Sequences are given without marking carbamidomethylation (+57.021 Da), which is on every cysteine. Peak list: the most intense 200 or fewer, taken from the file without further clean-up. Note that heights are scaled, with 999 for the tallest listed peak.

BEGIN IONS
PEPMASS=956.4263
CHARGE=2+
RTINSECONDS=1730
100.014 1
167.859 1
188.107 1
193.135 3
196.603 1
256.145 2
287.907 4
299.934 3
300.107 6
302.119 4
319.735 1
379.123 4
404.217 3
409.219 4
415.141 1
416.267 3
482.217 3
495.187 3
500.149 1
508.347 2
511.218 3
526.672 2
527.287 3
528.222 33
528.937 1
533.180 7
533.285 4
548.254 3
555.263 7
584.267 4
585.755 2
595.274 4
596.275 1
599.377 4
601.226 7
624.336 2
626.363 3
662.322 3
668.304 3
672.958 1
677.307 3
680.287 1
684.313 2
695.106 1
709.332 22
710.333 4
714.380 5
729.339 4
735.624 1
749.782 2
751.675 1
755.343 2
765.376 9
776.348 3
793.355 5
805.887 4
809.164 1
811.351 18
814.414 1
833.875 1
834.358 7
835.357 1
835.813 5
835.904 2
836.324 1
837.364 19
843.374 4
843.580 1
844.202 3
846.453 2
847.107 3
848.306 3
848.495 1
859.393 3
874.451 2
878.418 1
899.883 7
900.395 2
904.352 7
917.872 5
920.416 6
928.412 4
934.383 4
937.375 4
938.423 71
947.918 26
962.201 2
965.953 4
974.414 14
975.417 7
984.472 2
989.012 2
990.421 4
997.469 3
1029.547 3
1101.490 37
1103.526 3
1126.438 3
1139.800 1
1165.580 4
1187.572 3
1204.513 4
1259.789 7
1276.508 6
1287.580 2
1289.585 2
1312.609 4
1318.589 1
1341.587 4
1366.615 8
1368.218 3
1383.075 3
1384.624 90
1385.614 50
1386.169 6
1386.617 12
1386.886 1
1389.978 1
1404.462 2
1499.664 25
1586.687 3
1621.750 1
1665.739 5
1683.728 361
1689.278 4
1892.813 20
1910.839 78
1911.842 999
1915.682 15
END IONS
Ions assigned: 409.22 y3, 415.14 int. DPSD, 528.22 b5, 595.27 y5, 596.28 y5 isotope, 684.31 y11-NH3^2+, 709.33 y6, 710.33 y6 isotope, 793.36 b7-H2O, 811.35 b7, 837.36 y7, 899.88 y15^2+, 920.42 y8-H2O, 938.42 y8, 947.92 prec-NH3^2+, 974.41 b8, 975.42 b8 isotope, 1101.49 y9, 1287.58 y10, 1366.62 y11-H2O, 1384.62 y11, 1499.66 y12, 1586.69 y13, 1665.74 y14-H2O, 1683.73 y14, 1911.84 prec
Potential peptides:
1. LDPSDPWYTQNGEAYR	fairly confident, 90%
PTMs: none | Elemental formula: C85H118N22O29 | Error: -2.9 ppm | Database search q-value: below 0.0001 | Species: Periconia digitata | Order not shown by the fragments: G12-E13, A14-R16

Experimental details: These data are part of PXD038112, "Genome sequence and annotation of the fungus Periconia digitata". Species sampled: Periconia digitata. Recorded for this sample: strain: Y3 (CNCM I-4278); material: mycelium. Proteolysis: trypsin. The experiment used timsTOF Pro as its mass spectrometer.